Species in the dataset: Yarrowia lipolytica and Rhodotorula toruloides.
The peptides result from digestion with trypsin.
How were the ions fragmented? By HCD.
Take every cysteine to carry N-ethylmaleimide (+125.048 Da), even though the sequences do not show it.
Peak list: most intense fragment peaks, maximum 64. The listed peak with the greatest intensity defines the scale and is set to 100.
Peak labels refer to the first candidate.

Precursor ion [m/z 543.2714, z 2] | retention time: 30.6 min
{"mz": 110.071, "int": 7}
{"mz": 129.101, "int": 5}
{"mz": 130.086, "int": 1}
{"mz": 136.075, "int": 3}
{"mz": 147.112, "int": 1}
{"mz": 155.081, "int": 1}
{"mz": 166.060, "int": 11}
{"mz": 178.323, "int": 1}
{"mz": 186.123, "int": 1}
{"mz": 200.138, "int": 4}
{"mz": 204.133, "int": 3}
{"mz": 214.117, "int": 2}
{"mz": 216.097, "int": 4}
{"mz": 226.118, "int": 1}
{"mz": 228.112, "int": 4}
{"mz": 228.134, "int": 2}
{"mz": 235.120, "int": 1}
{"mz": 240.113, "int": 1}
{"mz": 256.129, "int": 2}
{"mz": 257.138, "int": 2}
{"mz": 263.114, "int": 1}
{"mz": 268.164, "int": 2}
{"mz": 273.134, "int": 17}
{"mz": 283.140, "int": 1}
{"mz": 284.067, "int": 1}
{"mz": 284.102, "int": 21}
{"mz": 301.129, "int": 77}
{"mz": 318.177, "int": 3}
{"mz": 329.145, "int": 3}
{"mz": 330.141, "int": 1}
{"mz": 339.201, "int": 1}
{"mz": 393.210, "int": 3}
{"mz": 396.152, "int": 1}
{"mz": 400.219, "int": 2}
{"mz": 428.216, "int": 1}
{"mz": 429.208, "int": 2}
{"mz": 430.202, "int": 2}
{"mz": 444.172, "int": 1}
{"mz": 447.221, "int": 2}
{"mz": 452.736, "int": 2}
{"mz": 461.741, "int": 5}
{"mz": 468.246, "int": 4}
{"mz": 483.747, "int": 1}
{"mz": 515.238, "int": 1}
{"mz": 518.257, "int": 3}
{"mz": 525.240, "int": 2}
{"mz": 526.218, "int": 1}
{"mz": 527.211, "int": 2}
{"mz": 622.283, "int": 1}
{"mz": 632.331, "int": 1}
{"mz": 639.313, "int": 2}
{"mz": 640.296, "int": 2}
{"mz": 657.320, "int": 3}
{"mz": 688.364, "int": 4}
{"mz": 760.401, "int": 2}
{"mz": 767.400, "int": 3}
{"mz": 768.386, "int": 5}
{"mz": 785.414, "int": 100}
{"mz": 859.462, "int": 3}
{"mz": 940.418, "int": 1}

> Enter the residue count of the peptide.
The peptide has 10 residues.

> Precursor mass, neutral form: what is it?
Taking the proton mass 1.00728 off the m/z and then multiplying by 2 gives 1084.528 Da.

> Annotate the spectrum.
y1 (147.112), y3 (318.177), y4 (447.221), y5 (518.257), y7 (688.364), y8 (785.414), y8^2 (393.210), y9^2 (461.741), b2 (301.129), b6 (639.313), y1-H2O (129.101), y1-NH3 (130.086), y4-H2O (429.208), y8-H2O (767.400), y8-NH3 (768.386), y9-H2O^2 (452.736), a2 (273.134), internal PG (155.081), internal HP (235.120), internal PGL (268.164), internal PGLA (339.201), internal PGLAE (468.246), Imm-H (110.071), Imm-Y (136.075)

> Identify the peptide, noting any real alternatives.
YHPGLAEGNK, very high, 98%